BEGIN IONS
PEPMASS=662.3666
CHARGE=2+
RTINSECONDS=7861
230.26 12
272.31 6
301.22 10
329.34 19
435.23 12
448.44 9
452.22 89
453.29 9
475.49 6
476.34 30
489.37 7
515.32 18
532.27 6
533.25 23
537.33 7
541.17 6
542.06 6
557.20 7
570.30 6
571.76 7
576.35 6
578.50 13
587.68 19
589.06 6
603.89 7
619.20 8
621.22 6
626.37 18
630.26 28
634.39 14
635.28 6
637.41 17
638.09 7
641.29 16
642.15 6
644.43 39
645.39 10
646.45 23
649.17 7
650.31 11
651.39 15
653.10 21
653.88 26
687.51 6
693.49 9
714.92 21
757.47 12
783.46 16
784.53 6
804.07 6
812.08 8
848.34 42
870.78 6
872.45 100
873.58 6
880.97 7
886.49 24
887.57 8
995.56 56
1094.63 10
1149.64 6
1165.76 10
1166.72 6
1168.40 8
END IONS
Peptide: (tmt)-VFPAIDYNR
Certainty: 98%
Molecular formula: C59[13C]4H95N14[15N]O16
Calculated mass: 1322.7186 Da
Precursor mass error: +0.1 ppm
Bonds covered: 6 of 8
Measured neutral mass: 1322.719 Da
Order not fixed by the main ion series: P3-A4, Y7-N8
Fragment matches: 301.22: a1+ | 329.34: b1+ | 435.23: y3-NH3+ | 448.44: a2+ | 452.22: y3+ | 453.29: y3+ M+1 | 476.34: b2+ | 626.37: b4-H2O+ | 644.43: b4+ | 645.39: b4+ M+1 | 757.47: b5+ | 848.34: y7+ | 872.45: b6+ | 873.58: b6+ M+1 | 995.56: y8+ | 1149.64: b8+

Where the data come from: Digestion was done with trypsin. Recorded with CID fragmentation (instrument: Orbitrap Fusion Lumos). Low-resolution MS/MS; allow 0.5 m/z on fragment masses.